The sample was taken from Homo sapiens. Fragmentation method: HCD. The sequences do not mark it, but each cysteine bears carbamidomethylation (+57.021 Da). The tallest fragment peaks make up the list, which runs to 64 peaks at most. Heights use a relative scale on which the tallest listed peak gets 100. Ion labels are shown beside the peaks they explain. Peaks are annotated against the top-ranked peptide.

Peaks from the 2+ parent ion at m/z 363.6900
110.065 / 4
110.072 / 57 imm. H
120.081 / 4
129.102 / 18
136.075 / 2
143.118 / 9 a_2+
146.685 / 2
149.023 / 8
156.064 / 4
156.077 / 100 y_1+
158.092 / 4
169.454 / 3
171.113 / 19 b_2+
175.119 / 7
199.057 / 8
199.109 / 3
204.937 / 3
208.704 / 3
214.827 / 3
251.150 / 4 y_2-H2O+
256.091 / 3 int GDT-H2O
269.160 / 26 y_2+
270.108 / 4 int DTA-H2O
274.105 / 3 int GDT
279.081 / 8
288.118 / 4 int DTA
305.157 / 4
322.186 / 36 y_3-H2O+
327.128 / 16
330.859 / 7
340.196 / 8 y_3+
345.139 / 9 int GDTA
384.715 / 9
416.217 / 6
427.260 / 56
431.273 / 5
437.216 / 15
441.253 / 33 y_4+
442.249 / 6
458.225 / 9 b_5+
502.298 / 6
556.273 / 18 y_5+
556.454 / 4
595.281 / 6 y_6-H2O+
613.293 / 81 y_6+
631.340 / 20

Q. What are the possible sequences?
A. LGDTALH
Confidence in the match: strong, 90%

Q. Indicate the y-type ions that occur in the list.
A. y1, y2, y3, y4, y5 and y6.

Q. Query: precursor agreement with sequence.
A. By calculation the m/z is 363.6927, which means an error of -7.4 ppm.

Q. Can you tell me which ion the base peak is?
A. Peak m/z 156.077 -> y_1+: the last residue (H), charge 1+.